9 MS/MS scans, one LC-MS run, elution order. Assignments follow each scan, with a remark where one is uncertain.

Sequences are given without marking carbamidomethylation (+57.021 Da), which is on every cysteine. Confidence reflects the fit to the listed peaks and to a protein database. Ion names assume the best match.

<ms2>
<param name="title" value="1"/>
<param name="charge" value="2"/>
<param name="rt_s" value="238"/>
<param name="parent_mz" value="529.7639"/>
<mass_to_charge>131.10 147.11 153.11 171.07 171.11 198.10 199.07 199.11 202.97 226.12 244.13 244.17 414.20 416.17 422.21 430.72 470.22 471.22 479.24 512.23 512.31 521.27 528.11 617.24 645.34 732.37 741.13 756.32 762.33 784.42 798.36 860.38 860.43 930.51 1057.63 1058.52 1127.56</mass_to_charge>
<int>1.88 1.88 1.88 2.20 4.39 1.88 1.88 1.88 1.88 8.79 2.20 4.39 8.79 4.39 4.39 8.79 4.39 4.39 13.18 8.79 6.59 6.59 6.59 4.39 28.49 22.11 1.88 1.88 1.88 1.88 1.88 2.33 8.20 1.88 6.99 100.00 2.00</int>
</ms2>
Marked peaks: 645.34 y6+ | 732.37 y7+ +S | 860.43 y8+ +Q | 430.72 y8++ | 479.24 y9++ +P | 199.11 b2+ +TP | 414.20 b4+ +QS | 422.21 y8-NH3++ | 171.11 a2+ | 471.22 PSQAS internal
Peptide call: TPQSPSQASR
Certainty: 0.90
Elemental formula: C42H71N15O17

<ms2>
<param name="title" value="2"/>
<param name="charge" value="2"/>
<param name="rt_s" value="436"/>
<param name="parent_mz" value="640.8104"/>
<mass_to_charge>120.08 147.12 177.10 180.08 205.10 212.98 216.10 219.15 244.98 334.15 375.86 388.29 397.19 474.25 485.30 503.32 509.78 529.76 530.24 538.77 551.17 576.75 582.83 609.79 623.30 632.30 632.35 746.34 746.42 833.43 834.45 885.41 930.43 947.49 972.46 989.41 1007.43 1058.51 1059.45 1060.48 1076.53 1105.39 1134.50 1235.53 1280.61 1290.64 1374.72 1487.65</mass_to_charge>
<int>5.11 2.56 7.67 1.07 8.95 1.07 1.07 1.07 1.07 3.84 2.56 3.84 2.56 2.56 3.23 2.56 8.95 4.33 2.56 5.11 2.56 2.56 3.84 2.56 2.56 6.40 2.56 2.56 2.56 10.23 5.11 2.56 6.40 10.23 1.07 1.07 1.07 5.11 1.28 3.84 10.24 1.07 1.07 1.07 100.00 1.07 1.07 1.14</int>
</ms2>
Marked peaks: 388.29 y3+ +LKK | 503.32 y4+ +D | 632.35 y5+ +E | 746.42 y6+ +N | 833.43 y7+ +S | 947.49 y8+ +N | 474.25 y8++ | 1076.53 y9+ +E | 538.77 y9++ | 205.10 b2+ +GF | 334.15 b3+ +E | 1134.50 b10+ | 485.30 y4-H2O+ | 1058.51 y9-H2O+ | 529.76 y9-H2O++ | 530.24 y9-NH3++ | 632.30 precursor-NH3++ | 1280.61 precursor+ | 120.08 Imm-F
Peptide call: GFENSNEDLKK
Certainty: 0.99
Elemental formula: C54H85N15O21

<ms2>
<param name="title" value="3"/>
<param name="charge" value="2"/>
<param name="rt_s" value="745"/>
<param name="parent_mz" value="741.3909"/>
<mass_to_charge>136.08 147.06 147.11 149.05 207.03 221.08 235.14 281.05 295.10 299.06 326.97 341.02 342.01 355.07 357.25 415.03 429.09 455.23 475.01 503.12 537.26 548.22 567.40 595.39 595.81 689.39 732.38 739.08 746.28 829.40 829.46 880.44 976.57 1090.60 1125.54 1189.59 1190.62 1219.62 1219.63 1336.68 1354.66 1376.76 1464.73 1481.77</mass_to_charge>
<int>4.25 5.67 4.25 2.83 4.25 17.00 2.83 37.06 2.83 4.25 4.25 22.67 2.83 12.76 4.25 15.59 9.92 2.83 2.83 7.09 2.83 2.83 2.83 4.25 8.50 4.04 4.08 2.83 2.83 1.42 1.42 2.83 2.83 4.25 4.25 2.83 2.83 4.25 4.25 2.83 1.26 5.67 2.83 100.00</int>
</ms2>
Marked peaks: 147.11 y1+ +K | 357.25 y3+ +PI | 976.57 y8+ | 1090.60 y9+ +N | 1219.63 y10+ +E | 1125.54 b9+ | 595.39 y5-NH3+ | 235.14 a2+ | 732.38 precursor-H2O++ | 1481.77 precursor+ | 136.08 Imm-Y
Peptide call: YVENNSYRVPIK
Certainty: 0.90
Elemental formula: C67H104N18O20

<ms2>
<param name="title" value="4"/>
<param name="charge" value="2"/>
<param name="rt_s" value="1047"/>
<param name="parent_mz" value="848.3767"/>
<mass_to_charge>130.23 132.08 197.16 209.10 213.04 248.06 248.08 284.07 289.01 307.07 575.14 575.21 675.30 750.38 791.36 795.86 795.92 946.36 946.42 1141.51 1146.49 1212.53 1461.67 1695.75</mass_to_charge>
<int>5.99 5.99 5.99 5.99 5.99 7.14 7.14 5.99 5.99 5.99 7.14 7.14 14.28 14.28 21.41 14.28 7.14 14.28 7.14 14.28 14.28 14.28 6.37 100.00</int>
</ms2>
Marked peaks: 750.38 y7+ | 1141.51 y10+ +EFD | 1212.53 y11+ +A | 675.30 y12++ +H | 946.36 b8+ | 1146.49 b10+ +LS | 795.86 y14-H2O++
Peptide call: SCVHAEFDLSASNMK
Certainty: 0.90
Elemental formula: C70H110N20O25S2

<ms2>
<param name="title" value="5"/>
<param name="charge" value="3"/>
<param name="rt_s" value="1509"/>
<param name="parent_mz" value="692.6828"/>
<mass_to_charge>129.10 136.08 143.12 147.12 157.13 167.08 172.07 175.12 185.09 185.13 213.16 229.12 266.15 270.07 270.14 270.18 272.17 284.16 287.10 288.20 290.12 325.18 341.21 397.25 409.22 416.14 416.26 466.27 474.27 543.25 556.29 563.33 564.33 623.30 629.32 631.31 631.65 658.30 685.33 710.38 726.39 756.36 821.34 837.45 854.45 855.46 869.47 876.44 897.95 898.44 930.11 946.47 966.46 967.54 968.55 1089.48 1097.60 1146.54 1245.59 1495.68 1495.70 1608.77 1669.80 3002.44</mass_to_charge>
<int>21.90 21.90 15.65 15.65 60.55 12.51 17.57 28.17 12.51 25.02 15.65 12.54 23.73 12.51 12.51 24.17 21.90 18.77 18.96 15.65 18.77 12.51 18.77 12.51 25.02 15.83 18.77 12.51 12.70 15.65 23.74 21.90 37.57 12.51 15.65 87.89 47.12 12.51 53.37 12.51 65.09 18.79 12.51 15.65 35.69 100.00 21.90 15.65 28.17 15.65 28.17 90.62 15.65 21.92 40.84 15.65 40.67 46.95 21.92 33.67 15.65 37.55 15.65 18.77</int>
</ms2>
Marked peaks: 147.12 y1+ +K | 474.27 y5+ | 1089.48 y10+ | 1146.54 y11+ +G | 1245.59 y12+ +V | 623.30 y12++ | 1495.68 y14+ +SY | 1608.77 y15+ +L | 897.95 y17++ +SV | 946.47 y18++ +P | 631.31 y18+++ | 185.13 b2+ +AI | 157.13 a2+ | 266.15 PSV-H2O internal | 284.16 PSV internal | 136.08 Imm-Y
Peptide call: AIPSVLSYVGADEYHGAQAK
Certainty: 0.90
Elemental formula: C93H142N24O30

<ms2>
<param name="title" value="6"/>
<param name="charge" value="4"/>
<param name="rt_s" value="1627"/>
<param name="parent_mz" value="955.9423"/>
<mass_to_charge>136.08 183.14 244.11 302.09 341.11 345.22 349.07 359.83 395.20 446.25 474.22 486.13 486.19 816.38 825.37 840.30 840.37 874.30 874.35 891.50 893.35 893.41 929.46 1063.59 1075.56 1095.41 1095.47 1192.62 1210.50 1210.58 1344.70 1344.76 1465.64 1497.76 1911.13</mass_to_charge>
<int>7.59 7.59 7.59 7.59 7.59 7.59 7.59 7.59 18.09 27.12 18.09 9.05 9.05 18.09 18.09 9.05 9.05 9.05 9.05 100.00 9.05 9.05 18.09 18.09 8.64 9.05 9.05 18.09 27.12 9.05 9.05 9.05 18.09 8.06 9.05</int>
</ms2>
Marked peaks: 345.22 y3+ +PTK | 891.50 y8+ | 446.25 y8++ | 1192.62 y11+ +DSV | 1095.47 b19++ | 1465.64 b26++ | 1210.58 y21-NH3++ | 136.08 Imm-Y
Peptide call: (-17.03)-QDADDGWGDAKEIEERDFETQPLDSVPSAYKPTK
Certainty: 0.60

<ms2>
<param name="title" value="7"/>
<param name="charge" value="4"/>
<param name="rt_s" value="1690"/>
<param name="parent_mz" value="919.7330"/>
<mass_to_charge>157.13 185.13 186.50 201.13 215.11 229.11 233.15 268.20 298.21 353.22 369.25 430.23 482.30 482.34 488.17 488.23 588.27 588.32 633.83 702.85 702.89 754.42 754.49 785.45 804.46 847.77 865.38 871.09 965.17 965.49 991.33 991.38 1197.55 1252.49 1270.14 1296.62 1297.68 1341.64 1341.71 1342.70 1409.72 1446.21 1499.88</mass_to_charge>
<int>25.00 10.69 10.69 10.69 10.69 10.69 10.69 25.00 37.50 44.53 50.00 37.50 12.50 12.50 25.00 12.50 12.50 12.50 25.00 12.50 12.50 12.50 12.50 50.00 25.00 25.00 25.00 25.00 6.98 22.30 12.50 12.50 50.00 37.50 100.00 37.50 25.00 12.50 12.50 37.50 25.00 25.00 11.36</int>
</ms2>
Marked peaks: 588.32 y5+ | 1270.14 y24++ | 185.13 b2+ +AL | 298.21 b3+ +I | 369.25 b4+ +A | 482.34 b5+ +L | 785.45 b8+ +SDT | 215.11 y2-NH3+ | 157.13 a2+ | 353.22 PLAA internal
Peptide call: ALIALSDTPLAAPSANASTRPSPTIASHVYNDLQGR
Certainty: 0.60

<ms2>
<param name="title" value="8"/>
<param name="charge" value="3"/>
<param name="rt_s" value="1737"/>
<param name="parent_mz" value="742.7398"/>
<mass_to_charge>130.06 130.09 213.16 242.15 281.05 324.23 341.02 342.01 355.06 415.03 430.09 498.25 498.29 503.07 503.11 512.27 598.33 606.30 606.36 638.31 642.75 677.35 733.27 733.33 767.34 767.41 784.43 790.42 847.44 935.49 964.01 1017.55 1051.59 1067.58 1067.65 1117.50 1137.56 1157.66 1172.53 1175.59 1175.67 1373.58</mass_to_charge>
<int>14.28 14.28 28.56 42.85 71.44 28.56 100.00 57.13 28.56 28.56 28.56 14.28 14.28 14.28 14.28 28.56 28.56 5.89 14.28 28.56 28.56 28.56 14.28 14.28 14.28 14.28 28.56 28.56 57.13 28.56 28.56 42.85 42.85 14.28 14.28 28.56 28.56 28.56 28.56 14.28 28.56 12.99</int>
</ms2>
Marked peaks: 677.35 y7+ | 790.42 y8+ +L | 847.44 y9+ +G | 1017.55 y11+ +GL | 213.16 b2+ +IV | 1051.59 b13+ | 130.09 y1-NH3+ | 935.49 b12-NH3+ | 242.15 AGL internal
Peptide call: IVGGAAGLAGNAVGTGLGLASDGVTK
Certainty: 0.60

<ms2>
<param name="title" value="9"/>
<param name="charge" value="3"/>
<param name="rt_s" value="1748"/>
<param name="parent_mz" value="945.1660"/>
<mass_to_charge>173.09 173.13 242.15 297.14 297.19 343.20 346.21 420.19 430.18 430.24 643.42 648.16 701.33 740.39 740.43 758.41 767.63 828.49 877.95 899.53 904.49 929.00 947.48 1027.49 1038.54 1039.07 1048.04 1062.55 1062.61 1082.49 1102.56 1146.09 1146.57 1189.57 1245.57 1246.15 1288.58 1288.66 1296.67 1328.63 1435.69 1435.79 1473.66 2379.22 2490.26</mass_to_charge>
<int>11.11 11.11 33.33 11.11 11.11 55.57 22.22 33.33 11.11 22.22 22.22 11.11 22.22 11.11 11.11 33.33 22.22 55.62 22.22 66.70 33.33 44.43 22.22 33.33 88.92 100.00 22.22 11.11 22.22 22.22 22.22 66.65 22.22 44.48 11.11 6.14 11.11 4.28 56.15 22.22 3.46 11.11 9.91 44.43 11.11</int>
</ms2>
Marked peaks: 346.21 y3+ +AQK | 643.42 y6+ +LAI | 828.49 y8+ +NA | 899.53 y9+ +A | 1062.61 y10+ +Y | 1038.54 y20++ | 1102.56 y21++ +Q | 1146.09 y22++ +S | 1246.15 y24++ +LS | 1296.67 y25++ +T | 242.15 b2+ +LQ | 343.20 b3+ +T | 758.41 b7+ | 1027.49 b10+ +PGD | 740.39 b7-H2O+ | 877.95 b17-NH3++
Peptide call: LQTLSSQPGDFKAQAQAYANALAIAQK
Certainty: 0.90
Elemental formula: C125H201N35O40

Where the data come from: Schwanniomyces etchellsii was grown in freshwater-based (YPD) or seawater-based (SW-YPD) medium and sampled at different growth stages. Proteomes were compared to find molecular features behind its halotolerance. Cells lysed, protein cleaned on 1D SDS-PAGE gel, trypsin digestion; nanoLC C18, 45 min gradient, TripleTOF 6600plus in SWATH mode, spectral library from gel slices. Recorded for this sample: organism: Schwanniomyces etchellsii; strain: CECT 11406; material: yeast cells. Enzyme: trypsin. Measured on TripleTOF 6600+.